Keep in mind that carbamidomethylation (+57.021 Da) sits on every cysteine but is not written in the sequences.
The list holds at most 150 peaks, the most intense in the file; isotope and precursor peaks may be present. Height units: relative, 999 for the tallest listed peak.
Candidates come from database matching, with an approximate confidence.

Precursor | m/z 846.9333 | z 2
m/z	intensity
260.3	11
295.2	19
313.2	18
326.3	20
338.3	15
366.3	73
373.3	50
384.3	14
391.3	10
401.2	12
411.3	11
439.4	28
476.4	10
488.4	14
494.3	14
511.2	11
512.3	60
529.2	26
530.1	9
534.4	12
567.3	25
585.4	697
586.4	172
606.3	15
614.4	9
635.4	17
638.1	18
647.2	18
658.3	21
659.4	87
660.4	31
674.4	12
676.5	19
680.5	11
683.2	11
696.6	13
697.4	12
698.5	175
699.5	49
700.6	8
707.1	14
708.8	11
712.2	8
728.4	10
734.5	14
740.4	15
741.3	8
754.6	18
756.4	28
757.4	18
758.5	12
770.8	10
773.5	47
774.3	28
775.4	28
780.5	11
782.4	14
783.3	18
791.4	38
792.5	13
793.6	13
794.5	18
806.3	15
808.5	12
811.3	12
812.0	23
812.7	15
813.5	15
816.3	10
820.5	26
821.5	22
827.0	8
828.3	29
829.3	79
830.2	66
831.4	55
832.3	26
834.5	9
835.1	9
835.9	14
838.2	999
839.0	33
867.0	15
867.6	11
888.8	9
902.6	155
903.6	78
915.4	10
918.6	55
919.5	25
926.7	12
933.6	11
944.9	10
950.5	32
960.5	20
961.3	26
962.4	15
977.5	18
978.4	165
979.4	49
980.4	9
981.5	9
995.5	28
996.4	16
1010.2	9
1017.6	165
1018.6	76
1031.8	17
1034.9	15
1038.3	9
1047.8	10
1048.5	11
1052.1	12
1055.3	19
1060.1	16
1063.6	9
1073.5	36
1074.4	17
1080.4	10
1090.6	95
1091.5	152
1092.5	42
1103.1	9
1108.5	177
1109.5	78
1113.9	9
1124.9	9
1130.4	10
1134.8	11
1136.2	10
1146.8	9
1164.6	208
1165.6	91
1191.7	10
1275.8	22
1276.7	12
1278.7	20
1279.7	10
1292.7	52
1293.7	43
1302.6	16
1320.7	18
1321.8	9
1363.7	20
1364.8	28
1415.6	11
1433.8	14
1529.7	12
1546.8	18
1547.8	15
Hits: {"QGGSAQFDGFIPDLLK": "secure"}
Theoretical neutral mass: 1691.8519 Da
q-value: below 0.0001
Measured neutral mass: 1691.852 Da
Stretches of unproven order: Q1-A5, G9-F10, P12-K16
Peak identities: 838.2 [prec-18^2] | 585.4 [y5] | 1164.6 [y10] | 1108.5 [b11] | 698.5 [y6] | 586.4 [y5+i] | 978.4 [b10-17] | 1017.6 [y9] | 902.6 [y8] | 1091.5 [b11-17] | 1090.6 [b11-18] | 1165.6 [y10+i] | 659.4 [b7-17] | 903.6 [y8+i] | 1109.5 [b11+i] | 1018.6 [y9+i] | 512.3 [b6-17] | 1292.7 [y11] | 699.5 [y6+i] | 979.4 [b10-17+i] | 773.5 [b8-18] | 1293.7 [y11+i] | 1092.5 [b11-17+i] | 791.4 [b8] | 660.4 [b7-17+i] | 995.5 [b10] | 529.2 [b6] | 567.3 [y5-18] | 1275.8 [y11-17] | 658.3 [b7-18] | 996.4 [b10+i] | 792.5 [b8+i] | 1276.7 [y11-17+i] | 530.1 [b6+i]

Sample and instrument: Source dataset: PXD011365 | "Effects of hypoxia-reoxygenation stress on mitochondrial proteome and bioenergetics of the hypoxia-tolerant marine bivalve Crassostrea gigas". Taxon: Magallana gigas. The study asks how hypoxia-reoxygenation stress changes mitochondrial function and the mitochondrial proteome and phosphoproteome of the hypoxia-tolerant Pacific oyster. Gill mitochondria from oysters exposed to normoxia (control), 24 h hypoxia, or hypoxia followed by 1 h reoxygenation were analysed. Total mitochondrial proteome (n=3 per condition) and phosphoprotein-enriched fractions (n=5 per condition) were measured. Sample conditions: material: gill mitochondria; extract: phosphoprotein-enriched mitochondrial proteins. The peptides come from proteins digested with trypsin. MS2 resolution: low (0.5 m/z tolerance).